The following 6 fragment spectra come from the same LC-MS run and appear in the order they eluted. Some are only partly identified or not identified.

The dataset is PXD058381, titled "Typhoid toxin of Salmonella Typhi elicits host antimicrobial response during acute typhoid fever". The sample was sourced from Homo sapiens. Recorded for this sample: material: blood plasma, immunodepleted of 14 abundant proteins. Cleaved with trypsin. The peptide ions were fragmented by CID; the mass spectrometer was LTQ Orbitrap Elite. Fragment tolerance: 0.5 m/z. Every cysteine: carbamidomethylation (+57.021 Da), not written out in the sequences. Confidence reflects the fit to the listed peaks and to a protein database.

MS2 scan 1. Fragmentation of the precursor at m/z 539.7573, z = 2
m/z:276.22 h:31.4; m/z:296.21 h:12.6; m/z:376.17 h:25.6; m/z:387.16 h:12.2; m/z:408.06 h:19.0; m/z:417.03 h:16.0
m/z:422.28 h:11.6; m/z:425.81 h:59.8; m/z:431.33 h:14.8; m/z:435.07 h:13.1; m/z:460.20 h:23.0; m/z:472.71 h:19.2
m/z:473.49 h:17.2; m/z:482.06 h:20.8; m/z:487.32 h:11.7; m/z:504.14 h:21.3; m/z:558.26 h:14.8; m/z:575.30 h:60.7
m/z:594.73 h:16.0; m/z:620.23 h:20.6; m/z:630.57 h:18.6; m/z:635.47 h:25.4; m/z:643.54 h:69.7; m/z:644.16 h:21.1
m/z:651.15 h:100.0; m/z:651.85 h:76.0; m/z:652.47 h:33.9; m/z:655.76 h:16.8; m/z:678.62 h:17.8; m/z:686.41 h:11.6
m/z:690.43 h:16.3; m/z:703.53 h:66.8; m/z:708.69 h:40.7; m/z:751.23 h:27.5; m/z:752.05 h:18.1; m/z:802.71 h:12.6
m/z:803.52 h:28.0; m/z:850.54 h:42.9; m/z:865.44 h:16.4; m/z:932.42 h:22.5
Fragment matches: 276.22: y2 +EK, 460.20: y4 +AL, 575.30: y5 +D, 703.53: y6 +Q, 850.54: y7 +F, 425.81: y7++, 376.17: b3 +[+27.9949]-AEF, 504.14: b4 +Q, 690.43: b6 +DA, 803.52: b7 +L, 932.42: b8 +E, 558.26: y5-NH3, 686.41: y6-NH3
Proposed sequence: [+27.9949]-AEFQDALEK, very likely, 85%; none of these, long shot, 15%

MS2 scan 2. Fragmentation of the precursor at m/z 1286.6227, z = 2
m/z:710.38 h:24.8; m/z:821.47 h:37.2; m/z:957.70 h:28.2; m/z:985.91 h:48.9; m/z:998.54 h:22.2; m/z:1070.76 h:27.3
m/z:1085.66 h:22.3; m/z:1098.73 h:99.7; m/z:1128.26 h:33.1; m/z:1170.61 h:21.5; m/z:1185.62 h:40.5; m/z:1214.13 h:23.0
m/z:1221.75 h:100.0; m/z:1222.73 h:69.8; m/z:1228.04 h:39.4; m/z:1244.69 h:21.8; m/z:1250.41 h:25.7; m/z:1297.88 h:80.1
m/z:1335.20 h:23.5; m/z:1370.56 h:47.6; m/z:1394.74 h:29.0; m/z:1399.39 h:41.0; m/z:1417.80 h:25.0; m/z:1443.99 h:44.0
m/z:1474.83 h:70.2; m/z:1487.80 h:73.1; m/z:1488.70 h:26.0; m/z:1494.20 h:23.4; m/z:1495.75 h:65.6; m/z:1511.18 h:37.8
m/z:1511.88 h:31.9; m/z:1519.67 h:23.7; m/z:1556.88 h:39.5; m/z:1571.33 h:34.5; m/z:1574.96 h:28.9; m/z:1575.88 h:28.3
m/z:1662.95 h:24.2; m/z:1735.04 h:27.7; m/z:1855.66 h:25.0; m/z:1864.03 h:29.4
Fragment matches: none
Proposed sequence: no confident match

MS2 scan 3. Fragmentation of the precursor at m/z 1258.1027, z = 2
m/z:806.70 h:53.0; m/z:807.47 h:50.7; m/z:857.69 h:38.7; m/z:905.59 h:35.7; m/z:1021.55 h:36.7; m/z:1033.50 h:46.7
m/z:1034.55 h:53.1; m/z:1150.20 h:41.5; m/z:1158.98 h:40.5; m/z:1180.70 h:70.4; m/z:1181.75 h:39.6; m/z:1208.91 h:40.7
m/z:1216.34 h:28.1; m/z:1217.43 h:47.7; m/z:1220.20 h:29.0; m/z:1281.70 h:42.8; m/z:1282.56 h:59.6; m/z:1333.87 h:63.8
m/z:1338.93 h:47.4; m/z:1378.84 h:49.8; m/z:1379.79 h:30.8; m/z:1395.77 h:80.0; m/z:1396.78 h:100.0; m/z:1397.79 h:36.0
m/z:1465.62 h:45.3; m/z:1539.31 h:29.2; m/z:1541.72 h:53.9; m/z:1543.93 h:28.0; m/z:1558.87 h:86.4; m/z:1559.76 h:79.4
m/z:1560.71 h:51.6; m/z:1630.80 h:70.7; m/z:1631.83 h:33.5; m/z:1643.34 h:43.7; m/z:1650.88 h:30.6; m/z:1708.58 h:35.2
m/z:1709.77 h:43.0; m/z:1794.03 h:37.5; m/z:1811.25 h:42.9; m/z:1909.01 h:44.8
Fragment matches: 806.70: y8, 905.59: y9 +V, 1033.50: y10 +Q, 1180.70: y11 +F, 1281.70: y12 +T, 1396.78: y13 +N[+0.9840], 1630.80: y15 +AY, 1794.03: y16 +Y, 1909.01: y17 +D, 1158.98: y20++ +TFC, 1208.91: y21++ +V, 1709.77: b14, 1216.34: b10-H2O, 1217.43: b10-NH3, 1181.75: y11 13C, 1397.79: y13 13C, 1631.83: y15 13C
Proposed sequence: VVTFCDYAYN[+0.9840]TFQVTTGGMVLK, very likely, 95%

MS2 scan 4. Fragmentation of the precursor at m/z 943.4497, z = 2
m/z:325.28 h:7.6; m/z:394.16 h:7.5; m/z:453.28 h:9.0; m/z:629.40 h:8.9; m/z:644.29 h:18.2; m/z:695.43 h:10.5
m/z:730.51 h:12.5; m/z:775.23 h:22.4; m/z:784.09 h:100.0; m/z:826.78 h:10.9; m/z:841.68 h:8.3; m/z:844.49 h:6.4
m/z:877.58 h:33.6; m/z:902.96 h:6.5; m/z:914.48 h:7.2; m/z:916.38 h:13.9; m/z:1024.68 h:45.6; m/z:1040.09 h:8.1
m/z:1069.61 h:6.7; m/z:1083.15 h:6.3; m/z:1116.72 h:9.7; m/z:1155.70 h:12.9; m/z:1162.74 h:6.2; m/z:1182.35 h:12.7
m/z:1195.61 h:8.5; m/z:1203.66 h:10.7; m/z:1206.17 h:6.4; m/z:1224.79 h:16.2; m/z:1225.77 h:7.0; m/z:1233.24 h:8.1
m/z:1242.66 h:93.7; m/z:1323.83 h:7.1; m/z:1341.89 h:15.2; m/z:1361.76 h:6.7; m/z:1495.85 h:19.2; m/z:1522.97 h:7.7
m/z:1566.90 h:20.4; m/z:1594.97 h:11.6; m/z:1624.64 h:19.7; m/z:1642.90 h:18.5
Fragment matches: 629.40: y5, 730.51: y6 +T, 877.58: y7 +F, 1024.68: y8 +F, 1155.70: y9 +M, 1242.66: y10 +S, 1341.89: y11 +V, 1566.90: y13 +PQ, 784.09: y13++, 644.29: b6, 1495.85: b13, 1642.90: b14 +F, 1224.79: y10-H2O, 1323.83: y11-H2O, 775.23: y13-H2O++, 844.49: b8-H2O
Proposed sequence: [+27.9949]-SGFPQVSMFFTHTFPK, likely, 75%; S[+27.9949]GFPQVSMFFTHTFPK, long shot, 10%; none of these, long shot, 15%
The peaks do not settle the modification site.

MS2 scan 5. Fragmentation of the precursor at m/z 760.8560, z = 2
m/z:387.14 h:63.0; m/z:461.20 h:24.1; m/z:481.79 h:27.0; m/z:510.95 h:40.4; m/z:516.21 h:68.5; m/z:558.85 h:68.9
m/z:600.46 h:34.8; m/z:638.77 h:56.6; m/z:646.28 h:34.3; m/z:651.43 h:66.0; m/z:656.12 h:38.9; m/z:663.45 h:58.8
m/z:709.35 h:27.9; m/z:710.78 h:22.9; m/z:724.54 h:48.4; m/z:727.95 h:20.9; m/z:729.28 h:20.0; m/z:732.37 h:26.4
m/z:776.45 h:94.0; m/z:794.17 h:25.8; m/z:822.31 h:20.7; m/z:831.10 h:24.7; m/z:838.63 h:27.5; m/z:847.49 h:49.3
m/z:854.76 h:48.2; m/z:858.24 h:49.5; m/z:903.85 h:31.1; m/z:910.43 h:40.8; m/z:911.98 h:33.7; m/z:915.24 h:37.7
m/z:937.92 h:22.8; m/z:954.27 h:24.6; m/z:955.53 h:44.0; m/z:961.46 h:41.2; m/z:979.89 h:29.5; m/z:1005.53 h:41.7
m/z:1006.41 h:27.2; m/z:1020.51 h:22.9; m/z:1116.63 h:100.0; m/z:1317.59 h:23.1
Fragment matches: 516.21: y4, 663.45: y5 +F, 776.45: y6 +L, 847.49: y7 +A, 481.79: y8++ +D, 1116.63: y10 +PG, 558.85: y10++, 638.77: y11++ +C, 858.24: b8, 1005.53: b9 +F, 387.14: b3-H2O, 1006.41: b9 13C
Proposed sequence: [+27.9949]-TDCPGDALFDLLR, toss-up, 60%; T[+27.9949]DCPGDALFDLLR, long shot, 15%; none of these, long shot, 25%
The peaks do not settle the modification site.

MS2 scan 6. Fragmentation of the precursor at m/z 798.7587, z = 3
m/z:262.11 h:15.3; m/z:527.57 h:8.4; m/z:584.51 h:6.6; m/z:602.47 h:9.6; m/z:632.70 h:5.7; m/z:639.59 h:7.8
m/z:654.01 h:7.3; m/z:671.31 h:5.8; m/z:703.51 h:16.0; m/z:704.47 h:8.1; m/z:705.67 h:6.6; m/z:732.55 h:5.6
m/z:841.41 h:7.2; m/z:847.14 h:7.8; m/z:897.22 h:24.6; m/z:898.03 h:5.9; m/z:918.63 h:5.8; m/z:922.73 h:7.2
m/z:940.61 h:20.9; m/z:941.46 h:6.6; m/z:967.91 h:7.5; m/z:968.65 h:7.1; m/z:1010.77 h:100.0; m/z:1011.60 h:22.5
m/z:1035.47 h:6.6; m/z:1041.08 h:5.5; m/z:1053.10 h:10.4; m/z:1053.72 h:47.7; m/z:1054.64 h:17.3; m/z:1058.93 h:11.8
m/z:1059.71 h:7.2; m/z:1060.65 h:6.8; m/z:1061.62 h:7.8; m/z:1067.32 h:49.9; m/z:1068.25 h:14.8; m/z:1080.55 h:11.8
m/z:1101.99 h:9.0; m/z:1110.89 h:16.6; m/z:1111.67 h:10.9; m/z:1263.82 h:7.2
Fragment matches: 262.11: y2 +S[+27.9949]K, 602.47: y5 +NIL, 703.51: y6 +T, 841.41: b8, 940.61: b9 +V, 1053.72: b10 +L, 527.57: b10++, 1263.82: b12 +PL, 632.70: b12++, 732.55: b14++ +AE, 897.22: b17++ +DIT, 1010.77: b19++ +NI, 1067.32: b20++ +L, 584.51: y5-H2O, 704.47: y6 13C, 941.46: b9 13C, 1054.64: b10 13C
Proposed sequence: VPTADLEDVLPLAEDITNILS[+27.9949]K, long shot, 30%; VPTADLEDVLPLAEDITNILSK[+27.9949], long shot, 10%; none of these, toss-up, 60%
The peaks do not settle the modification site.